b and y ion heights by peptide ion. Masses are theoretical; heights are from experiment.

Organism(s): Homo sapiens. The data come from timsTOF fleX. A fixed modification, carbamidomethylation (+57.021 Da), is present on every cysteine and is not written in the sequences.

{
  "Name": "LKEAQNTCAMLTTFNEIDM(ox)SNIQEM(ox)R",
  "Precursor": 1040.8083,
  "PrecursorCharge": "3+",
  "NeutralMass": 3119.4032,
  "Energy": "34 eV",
  "peaks": [[322.154, 830, "y2"], [451.197, 692, "y3"], [579.255, 968, "y4"], [692.340, 891, "y5"], [785.415, 507, "b7"], [806.383, 415, "y6"], [893.415, 953, "y7"], [926.932, 138, "b16^2"], [930.909, 953, "y15^2"], [1040.988, 169, "b18^2"], [1155.477, 538, "y9"], [1268.561, 999, "y10"], [1462.703, 446, "b13"], [1511.646, 169, "y12"]]
}

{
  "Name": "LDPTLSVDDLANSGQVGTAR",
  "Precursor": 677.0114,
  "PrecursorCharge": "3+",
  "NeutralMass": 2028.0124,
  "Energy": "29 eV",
  "peaks": [[404.225, 898, "y4"], [427.219, 303, "b4"], [445.228, 819, "y9^2"], [503.294, 494, "y5"], [540.303, 785, "b5"], [627.335, 707, "b6"], [631.352, 426, "y6"], [652.315, 684, "y13^2"], [688.374, 583, "y7"], [726.403, 539, "b7"], [775.406, 617, "y8"], [841.430, 359, "b8"], [889.449, 999, "y9"], [900.958, 404, "y18^2"], [956.457, 202, "b9"], [958.471, 730, "y19^2"], [960.486, 101, "y10"], [1069.541, 247, "b10"], [1073.570, 561, "y11"], [1140.578, 236, "b11"], [1188.597, 202, "y12"]]
}

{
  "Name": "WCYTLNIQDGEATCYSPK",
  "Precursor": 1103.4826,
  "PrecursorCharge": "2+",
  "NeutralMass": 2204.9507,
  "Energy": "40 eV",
  "peaks": [[244.166, 999, "y2"], [331.198, 822, "y3"], [654.292, 741, "y5"], [826.376, 516, "y7"], [838.355, 758, "b6"], [951.439, 919, "b7"], [1012.440, 451, "y9"], [1255.526, 999, "y11"], [1368.610, 693, "y12"]]
}

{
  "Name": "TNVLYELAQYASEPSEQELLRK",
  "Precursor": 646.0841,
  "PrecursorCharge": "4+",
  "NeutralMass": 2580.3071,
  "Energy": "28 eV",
  "peaks": [[315.166, 505, "b3"], [416.298, 278, "y3"], [428.250, 453, "b4"], [529.382, 566, "y4"], [550.309, 433, "y9^2"], [591.314, 803, "b5"], [614.830, 628, "y10^2"], [658.346, 896, "y11^2"], [693.865, 999, "y12^2"], [720.356, 783, "b6"], [775.396, 783, "y13^2"], [786.483, 546, "y6"], [833.440, 515, "b7"], [839.426, 762, "y14^2"], [874.944, 999, "y15^2"], [904.477, 690, "b8"], [915.526, 391, "y7"], [931.486, 433, "y16^2"], [996.008, 237, "y17^2"], [1002.558, 360, "y8"], [1032.536, 515, "b9"], [1077.539, 679, "y18^2"], [1099.611, 381, "y9"]]
}

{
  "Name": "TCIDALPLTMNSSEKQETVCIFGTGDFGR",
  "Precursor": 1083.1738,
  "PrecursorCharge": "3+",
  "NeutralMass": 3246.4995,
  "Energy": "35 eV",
  "peaks": [[262.086, 525, "b2"], [379.209, 948, "y3"], [551.257, 448, "y5"], [561.234, 743, "b5"], [652.305, 154, "y6"], [674.318, 679, "b6"], [856.395, 999, "y8"], [884.455, 448, "b8"], [1060.006, 589, "b19^2"], [1129.510, 589, "y10"], [1228.578, 282, "y11"], [1287.602, 461, "y23^2"], [1349.132, 730, "b24^2"], [1458.668, 230, "y13"], [1493.718, 115, "y27^2"]]
}

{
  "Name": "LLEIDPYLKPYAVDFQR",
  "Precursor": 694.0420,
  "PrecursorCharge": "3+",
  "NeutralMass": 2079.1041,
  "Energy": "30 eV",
  "peaks": [[356.218, 327, "b3"], [450.246, 115, "y3"], [469.302, 276, "b4"], [562.298, 471, "y9^2"], [565.273, 207, "y4"], [584.329, 281, "b5"], [618.840, 735, "y10^2"], [664.341, 712, "y5"], [673.374, 368, "b11^2"], [735.378, 396, "y6"], [748.898, 459, "y12^2"], [806.412, 821, "y13^2"], [844.445, 161, "b7"], [862.954, 454, "y14^2"], [898.442, 258, "y7"], [927.475, 999, "y15^2"], [957.529, 327, "b8"], [984.017, 344, "y16^2"], [995.495, 276, "y8"], [1123.589, 126, "y9"], [1236.674, 235, "y10"]]
}

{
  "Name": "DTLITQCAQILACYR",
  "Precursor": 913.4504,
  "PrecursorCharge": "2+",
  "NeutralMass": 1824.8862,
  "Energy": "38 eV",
  "peaks": [[330.166, 273, "b3"], [443.250, 366, "b4"], [498.213, 127, "y3"], [544.298, 333, "b5"], [569.250, 480, "y4"], [672.356, 380, "b6"], [682.334, 999, "y5"], [795.418, 400, "y6"], [832.387, 73, "b7"], [903.424, 60, "b8"], [923.477, 280, "y7"], [994.514, 140, "y8"], [1031.483, 340, "b9"], [1144.567, 306, "b10"], [1154.545, 133, "y9"], [1257.651, 320, "b11"], [1282.603, 386, "y10"], [1328.688, 67, "b12"], [1383.651, 220, "y11"], [1496.735, 173, "y12"]]
}

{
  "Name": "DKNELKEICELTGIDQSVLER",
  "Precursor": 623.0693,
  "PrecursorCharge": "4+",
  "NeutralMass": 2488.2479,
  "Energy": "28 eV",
  "peaks": [[417.246, 512, "y3"], [487.215, 199, "b4"], [516.314, 271, "y4"], [559.296, 379, "y10^2"], [565.779, 620, "b9^2"], [600.299, 385, "b5"], [603.346, 788, "y5"], [630.300, 235, "b10^2"], [686.842, 415, "b11^2"], [728.394, 421, "b6"], [731.405, 361, "y6"], [737.366, 463, "b12^2"], [765.877, 367, "b13^2"], [822.419, 999, "b14^2"], [846.432, 180, "y7"], [857.436, 253, "b7"], [879.933, 391, "b15^2"], [943.962, 475, "b16^2"], [959.516, 259, "y8"], [1117.585, 343, "y10"], [1130.551, 144, "b9"], [1230.669, 108, "y11"]]
}

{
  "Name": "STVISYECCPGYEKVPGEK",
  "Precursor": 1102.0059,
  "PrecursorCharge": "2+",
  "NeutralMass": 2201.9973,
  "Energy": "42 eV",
  "peaks": [[401.239, 999, "b4"], [430.230, 935, "y4"], [529.298, 741, "y5"], [657.393, 516, "y6"], [786.436, 790, "y7"], [1100.439, 306, "b9"], [1103.573, 435, "y10"], [1423.634, 145, "y12"]]
}

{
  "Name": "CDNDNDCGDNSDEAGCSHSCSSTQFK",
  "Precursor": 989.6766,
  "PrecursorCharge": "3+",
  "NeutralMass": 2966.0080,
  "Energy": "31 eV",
  "peaks": [[523.287, 999, "y4"], [610.320, 939, "y5"], [734.205, 476, "b6"], [850.836, 690, "y15^2"], [1037.397, 678, "y19^2"], [1066.284, 654, "b9"]]
}